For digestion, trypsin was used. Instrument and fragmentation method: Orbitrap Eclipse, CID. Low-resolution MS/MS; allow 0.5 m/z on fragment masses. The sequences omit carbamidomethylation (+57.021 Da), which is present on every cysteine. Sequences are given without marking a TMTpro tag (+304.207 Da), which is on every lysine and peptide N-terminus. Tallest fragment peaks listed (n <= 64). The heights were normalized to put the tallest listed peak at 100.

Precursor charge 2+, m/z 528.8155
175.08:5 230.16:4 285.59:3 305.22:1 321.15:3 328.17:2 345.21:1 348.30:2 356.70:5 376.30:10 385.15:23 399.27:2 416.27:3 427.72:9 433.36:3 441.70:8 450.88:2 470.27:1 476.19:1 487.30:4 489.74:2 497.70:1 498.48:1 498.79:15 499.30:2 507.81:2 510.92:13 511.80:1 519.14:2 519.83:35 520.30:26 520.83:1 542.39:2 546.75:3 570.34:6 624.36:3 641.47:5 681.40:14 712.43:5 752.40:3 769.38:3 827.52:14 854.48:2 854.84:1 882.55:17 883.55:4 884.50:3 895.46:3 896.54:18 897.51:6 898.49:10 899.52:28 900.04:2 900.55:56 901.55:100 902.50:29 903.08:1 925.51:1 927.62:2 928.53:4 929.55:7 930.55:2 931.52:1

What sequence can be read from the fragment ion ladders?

Precursor m/z = 528.8155, charge = 2+, neutral mass = 1055.616 Da.

y ladder, read from the C-terminal end, beginning with water plus a proton (19.018):
y1 175.08: +156.06 = R
y3 345.21: +170.13 = a gap, perhaps A + V, or G + L/I
y4 416.27: +71.06 = A
y5 487.30: +71.03 = A
y6 624.36: +137.06 = H
y7 681.40: +57.04 = G
From the last y ion to the whole peptide (MH+): 375.22 = A with the terminal +304.21

b series from the N-terminal end, starting value H+ (1.007):
b1 376.30: +375.29 = A with the terminal +304.21
b2 433.36: +57.06 = G
b3 570.34: +136.98 = H
b4 641.47: +71.13 = A
b5 712.43: +70.96 = A
b6 769.38: +56.95 = G
b7 882.55: +113.17 = L/I
Subtracting water and the last b ion from MH+: 156.06 = R

So the match is AGHAAGLR, and its mass works out to 1055.616 Da. These steps cannot tell L from I.

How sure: secure, 99%
Assigned peaks:
ion	m/z
y1+	175.08
y3+	345.21
b1+	376.30
b6++	385.15
y4+	416.27
b2+	433.36
b7++	441.70
y5+	487.30
precursor-H2O++	519.83
a3+	542.39
b3+	570.34
y6+	624.36
b4+	641.47
y7+	681.40
b5+	712.43
b6+	769.38
b7+	882.55
b7+ 13C	883.55